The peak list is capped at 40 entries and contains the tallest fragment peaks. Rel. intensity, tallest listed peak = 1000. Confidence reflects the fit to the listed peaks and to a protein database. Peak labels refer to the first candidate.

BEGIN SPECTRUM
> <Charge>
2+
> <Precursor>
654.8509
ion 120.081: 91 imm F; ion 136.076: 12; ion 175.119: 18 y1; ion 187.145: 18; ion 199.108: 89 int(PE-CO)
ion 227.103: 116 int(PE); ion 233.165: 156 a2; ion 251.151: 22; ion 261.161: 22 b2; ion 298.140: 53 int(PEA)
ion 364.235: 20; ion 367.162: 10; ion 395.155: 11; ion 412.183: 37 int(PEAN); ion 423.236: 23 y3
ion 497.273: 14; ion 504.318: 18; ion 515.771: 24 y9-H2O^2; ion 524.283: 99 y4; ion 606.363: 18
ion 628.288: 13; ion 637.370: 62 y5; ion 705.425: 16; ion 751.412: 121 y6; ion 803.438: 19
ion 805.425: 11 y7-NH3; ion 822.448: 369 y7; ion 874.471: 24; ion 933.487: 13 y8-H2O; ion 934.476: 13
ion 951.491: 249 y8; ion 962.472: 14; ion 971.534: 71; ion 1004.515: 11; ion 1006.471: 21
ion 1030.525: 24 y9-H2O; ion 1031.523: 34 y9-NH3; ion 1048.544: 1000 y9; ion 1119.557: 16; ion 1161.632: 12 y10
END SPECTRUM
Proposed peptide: FLPEANITTFR
Est. probability: 99%
Lower-ranked matches: none in contention
Elemental formula: C61H93N15O17
Calculated monoisotopic mass: 1307.6874 Da
Precursor error: -0.1 ppm
Share of listed intensity explained: 88%
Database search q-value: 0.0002
Observed mass: 1307.687 Da

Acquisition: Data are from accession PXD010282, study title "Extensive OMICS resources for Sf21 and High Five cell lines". Species listed for the study: Spodoptera frugiperda and Trichoplusia ni. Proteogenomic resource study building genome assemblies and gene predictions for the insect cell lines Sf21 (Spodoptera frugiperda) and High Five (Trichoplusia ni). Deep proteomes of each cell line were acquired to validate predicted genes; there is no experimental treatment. The sample: strain: High Five; material: cells; extract: tryptic peptides, high pH reversed-phase prefractionated; method: MaxQuant Andromeda peak list, HCD FTMS. Cleavage enzyme: trypsin. The peak lists were processed by MaxQuant, which moves fragments of known charge to their 1+ m/z.